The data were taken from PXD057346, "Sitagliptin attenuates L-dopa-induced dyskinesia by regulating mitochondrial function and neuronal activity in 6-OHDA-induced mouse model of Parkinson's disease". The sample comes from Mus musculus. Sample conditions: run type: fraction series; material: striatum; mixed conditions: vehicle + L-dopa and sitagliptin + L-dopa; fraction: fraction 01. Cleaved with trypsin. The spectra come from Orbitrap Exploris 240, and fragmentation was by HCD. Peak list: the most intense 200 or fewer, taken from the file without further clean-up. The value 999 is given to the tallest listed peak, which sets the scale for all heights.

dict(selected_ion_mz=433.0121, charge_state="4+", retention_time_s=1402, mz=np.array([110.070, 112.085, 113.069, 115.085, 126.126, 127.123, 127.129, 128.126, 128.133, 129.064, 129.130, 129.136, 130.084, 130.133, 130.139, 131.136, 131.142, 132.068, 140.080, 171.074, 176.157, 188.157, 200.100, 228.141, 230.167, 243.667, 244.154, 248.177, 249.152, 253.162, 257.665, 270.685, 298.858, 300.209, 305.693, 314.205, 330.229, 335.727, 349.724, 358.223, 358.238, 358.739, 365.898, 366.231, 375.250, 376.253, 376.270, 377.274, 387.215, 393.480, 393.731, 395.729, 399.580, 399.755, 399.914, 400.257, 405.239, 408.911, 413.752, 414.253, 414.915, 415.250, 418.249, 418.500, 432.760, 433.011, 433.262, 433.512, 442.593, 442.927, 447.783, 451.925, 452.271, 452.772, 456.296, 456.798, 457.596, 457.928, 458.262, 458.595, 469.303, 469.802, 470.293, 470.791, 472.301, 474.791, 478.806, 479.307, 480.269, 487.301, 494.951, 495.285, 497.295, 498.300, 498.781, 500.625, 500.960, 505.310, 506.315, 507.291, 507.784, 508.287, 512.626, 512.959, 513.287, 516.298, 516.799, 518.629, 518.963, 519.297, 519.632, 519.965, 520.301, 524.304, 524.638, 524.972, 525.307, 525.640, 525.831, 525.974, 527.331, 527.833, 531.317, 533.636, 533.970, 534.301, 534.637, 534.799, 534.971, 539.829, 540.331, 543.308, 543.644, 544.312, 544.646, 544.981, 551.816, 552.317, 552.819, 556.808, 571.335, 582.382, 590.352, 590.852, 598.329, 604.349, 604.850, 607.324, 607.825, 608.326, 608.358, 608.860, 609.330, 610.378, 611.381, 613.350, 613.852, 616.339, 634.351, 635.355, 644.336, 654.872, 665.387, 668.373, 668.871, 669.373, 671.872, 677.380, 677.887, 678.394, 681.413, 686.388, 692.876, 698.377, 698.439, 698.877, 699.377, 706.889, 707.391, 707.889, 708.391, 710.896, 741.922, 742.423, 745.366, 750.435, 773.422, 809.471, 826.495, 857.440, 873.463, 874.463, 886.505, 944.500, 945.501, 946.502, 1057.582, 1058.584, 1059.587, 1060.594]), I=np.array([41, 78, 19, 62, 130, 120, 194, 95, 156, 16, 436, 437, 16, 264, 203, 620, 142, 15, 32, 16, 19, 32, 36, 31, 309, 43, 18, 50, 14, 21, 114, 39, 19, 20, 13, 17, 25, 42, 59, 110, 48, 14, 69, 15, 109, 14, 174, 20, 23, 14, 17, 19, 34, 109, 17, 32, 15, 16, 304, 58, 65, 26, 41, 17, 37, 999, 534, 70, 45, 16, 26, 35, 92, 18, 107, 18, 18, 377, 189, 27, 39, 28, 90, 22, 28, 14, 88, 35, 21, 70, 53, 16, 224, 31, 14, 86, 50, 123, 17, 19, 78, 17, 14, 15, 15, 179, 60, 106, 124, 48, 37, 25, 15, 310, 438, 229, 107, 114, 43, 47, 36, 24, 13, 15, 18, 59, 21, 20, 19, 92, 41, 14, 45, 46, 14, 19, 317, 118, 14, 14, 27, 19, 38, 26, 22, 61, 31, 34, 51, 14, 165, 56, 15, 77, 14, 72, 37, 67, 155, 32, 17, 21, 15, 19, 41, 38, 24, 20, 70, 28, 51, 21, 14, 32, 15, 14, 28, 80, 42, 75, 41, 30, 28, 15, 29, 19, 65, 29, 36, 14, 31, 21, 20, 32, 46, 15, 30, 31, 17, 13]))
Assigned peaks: y1 +K(tmt) = 376.27; y2 +E = 505.31; y2^2 = 253.16; y3 +E = 634.35; y4^2 +R = 395.73; y5^2 +I = 452.27; y6^2 +Q = 516.30; y7^2 +A = 551.82; y8^2 +L = 608.36; b1 +(tmt)-Q = 358.22; b2^2 +R = 257.67; b3^2 +L = 314.21; b4 +A = 698.44; b4^2 = 349.72; b5 +Q = 826.50; b5^2 = 413.75; b6^2 +I = 470.29; b7^3 +R = 365.90; b8^3 +E = 408.91; b9^2 +E = 677.38; b9^3 = 451.93; y2-18 = 487.30; y2-18^2 = 244.15; y3-18 = 616.34; y4-17 = 773.42; y4-17^2 = 387.22; y5-17 = 886.51; y6-18^2 = 507.29; y6-17^2 = 507.78; y7-17^2 = 543.31; y9-17^2 = 677.89; b2-17 = 497.30; b2-17^2 = 249.15; b3-17 = 610.38; b3-17^2 = 305.69; b4-17 = 681.41; b5-17 = 809.47; b5-17^2 = 405.24; b7-17^2 = 539.83; b8-17^2 = 604.35; b9-18^2 = 668.37; b9-17^2 = 668.87; a1 = 330.23; precursor^4 = 433.01; AQ internal = 200.10; imm. R-17 = 112.09; cleaved tag = 230.17; tag reporter = 126.13; tag reporter = 127.12; tag reporter = 127.13; tag reporter = 128.13; tag reporter = 128.13; tag reporter = 129.13; tag reporter = 129.14; tag reporter = 130.13; tag reporter = 130.14; tag reporter = 131.14; tag reporter = 131.14; b7^3 13C = 366.23; y1 13C = 377.27; b5^2 13C = 414.25; precursor^4 13C = 433.26; precursor^4 13C2 = 433.51; y5^2 13C = 452.77; b6^2 13C = 470.79; b2-17 13C = 498.30; y2 13C = 506.32; y6-17^2 13C = 508.29; y6^2 13C = 516.80; b7-17^2 13C = 540.33; y7^2 13C = 552.32; y7^2 13C2 = 552.82; b8-17^2 13C = 604.85; y8^2 13C = 608.86; b3-17 13C = 611.38; y3 13C = 635.36; b9-17^2 13C = 669.37; y9-17^2 13C = 678.39
Putative peptide: (tmt)-QRLAQIREEK(tmt)
Confidence: 99%
Competing matches: n/a
Mods: a TMT 6/10/11-plex tag on the N-terminus and a TMT 6/10/11-plex tag on K10 | Elemental formula: C69[13C]8H135N21[15N]2O21 | Bond coverage: 9 of 9 | Observed mass: 1728.019 Da | Order not shown by the fragments: none